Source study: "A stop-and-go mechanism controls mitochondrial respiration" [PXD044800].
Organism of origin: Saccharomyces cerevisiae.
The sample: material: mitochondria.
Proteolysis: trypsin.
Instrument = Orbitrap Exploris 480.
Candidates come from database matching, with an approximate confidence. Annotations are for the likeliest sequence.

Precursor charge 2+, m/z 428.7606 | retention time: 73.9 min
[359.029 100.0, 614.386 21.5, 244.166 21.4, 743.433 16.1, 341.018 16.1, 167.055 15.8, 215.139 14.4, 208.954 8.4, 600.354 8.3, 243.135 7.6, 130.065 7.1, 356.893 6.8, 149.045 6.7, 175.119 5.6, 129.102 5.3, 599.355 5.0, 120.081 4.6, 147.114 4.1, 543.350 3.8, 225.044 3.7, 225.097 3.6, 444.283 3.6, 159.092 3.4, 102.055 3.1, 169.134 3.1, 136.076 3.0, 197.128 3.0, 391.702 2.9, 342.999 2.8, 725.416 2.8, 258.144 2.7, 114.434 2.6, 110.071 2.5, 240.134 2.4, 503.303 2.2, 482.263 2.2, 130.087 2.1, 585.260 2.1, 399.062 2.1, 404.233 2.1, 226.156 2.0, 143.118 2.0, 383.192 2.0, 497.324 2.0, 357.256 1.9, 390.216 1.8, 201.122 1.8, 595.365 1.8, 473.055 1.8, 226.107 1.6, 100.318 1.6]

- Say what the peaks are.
  Imm-E (102.06), y1-H2O (129.10), y1-NH3 (130.09), y1 (147.11), a2 (215.14), y2-H2O (226.16), int(AVS-H2O) (240.13), b2 (243.14), y2 (244.17), int(AVS) (258.14), y3 (357.26), y4 (444.28), b5-H2O (482.26), y5 (543.35), y6 (614.39), y7-H2O (725.42), y7 (743.43)

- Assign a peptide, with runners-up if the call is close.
  IEAVSLPK [99%]

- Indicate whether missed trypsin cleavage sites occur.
  The peptide contains none.

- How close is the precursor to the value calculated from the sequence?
  That is an error of +0.1 ppm, since the calculated m/z is 428.7606.

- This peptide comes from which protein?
  Cytochrome c oxidase subunit 2 (COX2, P00410), residues 236 to 243.

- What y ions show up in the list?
  y1, y2, y3, y4, y5, y6 and y7.